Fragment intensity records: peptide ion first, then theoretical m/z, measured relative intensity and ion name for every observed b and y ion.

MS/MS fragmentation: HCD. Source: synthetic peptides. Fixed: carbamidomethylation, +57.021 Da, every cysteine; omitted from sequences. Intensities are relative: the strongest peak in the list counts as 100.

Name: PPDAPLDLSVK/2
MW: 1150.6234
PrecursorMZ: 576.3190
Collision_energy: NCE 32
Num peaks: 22
147.113 44 y_1
195.113 7 b_2
246.181 21 y_2
310.140 20 b_3
333.213 19 y_3
381.177 29 b_4
386.234 9 y_7^2
421.753 2 y_8^2
446.297 47 y_4
478.230 2 b_5
527.793 100 y_10^2
561.324 12 y_5
591.314 15 b_6
674.408 7 y_6
706.341 64 b_7
771.461 68 y_7
819.425 12 b_8
842.498 48 y_8
906.457 22 b_9
957.525 44 y_9
1005.525 6 b_10
1054.578 69 y_10

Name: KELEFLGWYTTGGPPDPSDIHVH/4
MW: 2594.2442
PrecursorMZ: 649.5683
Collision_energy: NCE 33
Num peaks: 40
156.077 100 y_1
169.101 1 y_4^3
196.606 1 y_3^2
253.148 4 y_4^2
255.145 24 y_2
258.145 6 b_2
310.661 1 y_5^2
371.229 7 b_3
371.849 5 y_10^3
380.716 1 b_6^2
390.856 1 y_11^3
392.204 22 y_3
402.704 59 y_7^2
409.226 1 b_7^2
443.546 1 y_13^3
460.217 2 y_8^2
500.271 8 b_4
502.266 3 b_8^2
505.288 14 y_4
508.743 9 y_9^2
557.270 80 y_10^2
583.798 1 b_9^2
585.781 7 y_11^2
614.291 9 y_12^2
620.315 8 y_5
634.322 2 b_10^2
647.340 10 b_5
664.815 5 y_13^2
707.347 11 y_6
715.339 4 y_14^2
760.424 9 b_6
796.871 1 y_15^2
804.400 39 y_7
817.445 18 b_7
919.427 5 y_8
1003.525 17 b_8
1016.480 18 y_9
1113.532 2 y_10
1166.588 2 b_9
1227.575 1 y_12

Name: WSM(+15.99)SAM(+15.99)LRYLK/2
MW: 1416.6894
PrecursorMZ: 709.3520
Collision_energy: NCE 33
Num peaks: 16
147.113 66 y_1
260.197 29 y_2
274.119 35 b_2
421.154 20 b_3
423.260 11 y_3
499.279 11 y_8^2
572.796 41 y_9^2
579.361 29 y_4
616.312 59 y_10^2
692.445 37 y_5
839.481 39 y_6
910.518 43 y_7
997.550 100 y_8
1144.585 26 y_9
1231.617 34 y_10
1271.591 11 b_10

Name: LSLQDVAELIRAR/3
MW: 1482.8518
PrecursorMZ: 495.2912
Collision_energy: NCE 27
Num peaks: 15
175.119 1 y_1
201.123 16 b_2
314.207 1 b_3
314.716 2 y_5^2
379.238 1 y_6^2
414.756 5 y_7^2
442.266 1 b_4
464.290 14 y_8^2
521.804 45 y_9^2
557.293 1 b_5
585.833 67 y_10^2
628.425 1 y_5
642.375 77 y_11^2
685.891 100 y_12^2
828.505 1 y_7

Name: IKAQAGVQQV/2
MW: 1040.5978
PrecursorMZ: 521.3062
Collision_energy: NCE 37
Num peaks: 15
118.086 53 y_1
242.186 49 b_2
246.145 50 y_2
313.223 18 b_3
334.708 18 b_7^2
374.203 11 y_3
398.737 9 b_8^2
441.282 25 b_4
512.319 23 b_5
569.341 66 b_6
601.330 3 y_6
668.409 100 b_7
796.468 54 b_8
924.526 10 b_9
928.521 5 y_9

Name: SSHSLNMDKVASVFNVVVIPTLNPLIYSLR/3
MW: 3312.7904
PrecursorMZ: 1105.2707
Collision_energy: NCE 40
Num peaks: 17
175.119 40 y_1
288.203 8 y_2
312.130 15 b_3
399.162 15 b_4
512.246 8 b_5
538.298 8 y_4
626.289 10 b_6
629.298 5 b_12^2
757.330 13 b_7
809.388 6 b_15^2
861.519 20 y_7
872.357 12 b_8
975.562 8 y_8
1099.520 11 b_10
1286.747 100 y_11
1399.831 20 y_12
1498.899 19 y_13

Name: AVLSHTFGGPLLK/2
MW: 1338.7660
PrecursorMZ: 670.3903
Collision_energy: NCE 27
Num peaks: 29
147.113 23 y_1
171.113 29 b_2
260.197 19 y_2
284.197 15 b_3
371.229 8 b_4
373.281 1 y_3
435.727 2 b_9^2
470.334 7 y_4
484.253 15 b_10^2
485.279 39 y_9^2
508.288 12 b_5
528.795 57 y_10^2
540.795 10 b_11^2
584.377 22 y_6
585.338 100 y_11^2
597.338 3 b_12^2
609.336 18 b_6
634.872 13 y_12^2
731.445 33 y_7
756.404 9 b_7
813.425 5 b_8
832.493 56 y_8
870.447 18 b_9
967.500 2 b_10
969.552 36 y_9
1056.584 45 y_10
1080.584 33 b_11
1169.668 20 y_11
1193.668 22 b_12

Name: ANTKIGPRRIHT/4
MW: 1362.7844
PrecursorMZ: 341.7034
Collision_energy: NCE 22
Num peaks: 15
120.066 4 y_1
186.087 5 b_2
317.195 1 y_8^3
341.698 100 b_7^2
341.709 100 y_5^2
359.893 4 y_9^3
390.235 2 y_6^2
393.575 45 y_10^3
415.583 12 b_11^3
418.746 14 y_7^2
419.748 1 b_8^2
431.590 58 y_11^3
475.288 33 y_8^2
539.336 22 y_9^2
589.859 21 y_10^2

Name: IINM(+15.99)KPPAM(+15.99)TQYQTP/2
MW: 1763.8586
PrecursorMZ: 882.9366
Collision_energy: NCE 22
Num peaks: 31
116.071 3 y_1
217.118 12 y_2
227.175 3 b_2
341.218 3 b_3
345.177 4 y_3
488.254 7 b_4
508.240 3 y_4
616.349 20 b_5
629.320 4 b_11^2
636.299 1 y_5
710.852 8 b_12^2
712.831 4 y_12^2
713.401 1 b_6
737.346 2 y_6
769.853 12 y_13^2
774.881 29 b_13^2
810.454 1 b_7
825.405 100 b_14^2
826.395 2 y_14^2
881.491 4 b_8
884.382 1 y_7
1028.527 5 b_9
1052.472 1 y_9
1129.574 2 b_10
1149.525 15 y_10
1257.633 6 b_11
1277.620 2 y_11
1420.696 5 b_12
1424.655 1 y_12
1538.698 1 y_13
1548.755 4 b_13

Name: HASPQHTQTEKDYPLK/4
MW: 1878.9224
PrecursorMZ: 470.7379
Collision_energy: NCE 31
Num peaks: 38
147.113 100 y_1
179.128 5 y_3^2
209.103 71 b_2
260.197 17 y_2
261.127 9 b_5^2
296.135 39 b_3
329.656 32 b_6^2
330.158 13 b_9^3
357.250 79 y_3
373.172 4 b_10^3
380.180 32 b_7^2
382.221 13 y_6^2
393.188 9 b_4
444.210 33 b_8^2
453.902 29 y_11^3
454.213 44 b_12^3
494.733 24 b_9^2
497.266 7 y_8^2
508.567 74 b_13^3
520.313 67 y_4
521.247 62 b_5
528.939 32 y_13^3
540.918 35 b_14^3
557.949 25 y_14^3
559.255 38 b_10^2
561.295 7 y_9^2
578.613 27 b_15^3
581.628 7 y_15^3
611.819 54 y_10^2
623.302 24 b_11^2
635.340 53 y_5
658.306 11 b_6
680.349 55 y_11^2
762.347 17 b_13^2
763.435 12 y_6
792.904 13 y_13^2
993.525 12 y_8
1121.584 4 y_9

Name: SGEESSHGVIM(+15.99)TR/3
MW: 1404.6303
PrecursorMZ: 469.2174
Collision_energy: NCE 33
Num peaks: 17
145.061 80 b_2
175.119 28 y_1
212.105 11 y_3^2
274.103 24 b_3
276.167 11 y_2
403.146 7 b_4
415.221 72 y_7^2
423.202 23 y_3
458.737 25 y_8^2
502.253 50 y_9^2
536.286 49 y_4
566.774 75 y_10^2
631.296 57 y_11^2
635.354 20 y_5
659.806 93 y_12^2
692.376 100 y_6
829.435 17 y_7

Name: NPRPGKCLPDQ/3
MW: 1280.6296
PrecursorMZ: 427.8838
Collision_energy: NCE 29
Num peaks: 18
147.076 100 y_1
212.103 6 b_2
262.103 32 y_2
325.690 2 b_6^2
359.156 71 y_3
368.204 19 b_3
405.706 25 b_7^2
457.724 7 y_8^2
462.248 39 b_8^2
472.240 6 y_4
510.774 6 b_9^2
522.278 7 b_5
535.774 9 y_9^2
568.287 60 b_10^2
584.301 99 y_10^2
650.373 16 b_6
914.440 8 y_8
923.488 9 b_8

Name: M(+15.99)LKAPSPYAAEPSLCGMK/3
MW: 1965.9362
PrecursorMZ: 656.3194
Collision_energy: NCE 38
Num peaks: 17
147.113 43 y_1
261.127 23 b_2
335.175 23 y_3
371.202 59 b_7^2
396.691 27 y_7^2
452.733 20 b_8^2
460.259 23 b_4
488.252 7 b_9^2
495.205 41 y_4
557.312 6 b_5
608.289 10 y_5
644.344 44 b_6
695.321 33 y_6
792.374 100 y_7
975.497 7 b_9
992.454 12 y_9
1063.491 8 y_10